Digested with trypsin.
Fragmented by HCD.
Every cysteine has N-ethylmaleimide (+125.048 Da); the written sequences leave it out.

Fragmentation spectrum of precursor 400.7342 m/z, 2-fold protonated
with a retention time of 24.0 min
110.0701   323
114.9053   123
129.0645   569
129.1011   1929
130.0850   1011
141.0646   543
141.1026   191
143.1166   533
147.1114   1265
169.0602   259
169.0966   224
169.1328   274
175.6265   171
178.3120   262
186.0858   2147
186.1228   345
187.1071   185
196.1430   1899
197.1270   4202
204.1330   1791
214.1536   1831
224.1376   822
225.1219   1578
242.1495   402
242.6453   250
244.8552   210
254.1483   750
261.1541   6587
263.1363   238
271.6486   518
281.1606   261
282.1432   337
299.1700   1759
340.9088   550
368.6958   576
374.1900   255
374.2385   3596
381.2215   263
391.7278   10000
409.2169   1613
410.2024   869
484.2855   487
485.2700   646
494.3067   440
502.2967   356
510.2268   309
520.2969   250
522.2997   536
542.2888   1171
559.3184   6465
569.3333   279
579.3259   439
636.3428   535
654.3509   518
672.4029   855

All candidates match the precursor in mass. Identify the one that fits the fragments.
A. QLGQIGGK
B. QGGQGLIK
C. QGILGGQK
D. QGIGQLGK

A
Matching b and y ions: 10 for A, 4 for B, 6 for C and 7 for D.

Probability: 99%
Matched peaks: 129.1011 y(1)-18, 130.0850 y(1)-17, 147.1114 y(1), 186.0858 internal-GQ, 186.1228 y(2)-18, 187.1071 y(2)-17, 204.1330 y(2), 214.1536 a(2), 224.1376 b(2)-18, 225.1219 b(2)-17, 242.1495 b(2), 261.1541 y(3), 271.6486 y(6)-17(2+), 281.1606 b(3)-18, 282.1432 b(3)-17, 299.1700 b(3), 374.2385 y(4), 391.7278 parent-18(2+), 409.2169 b(4)-18, 410.2024 b(4)-17, 485.2700 y(5)-17, 502.2967 y(5), 522.2997 b(5)-18, 542.2888 y(6)-17, 559.3184 y(6), 579.3259 b(6)-18, 636.3428 b(7)-18, 654.3509 b(7), 672.4029 y(7)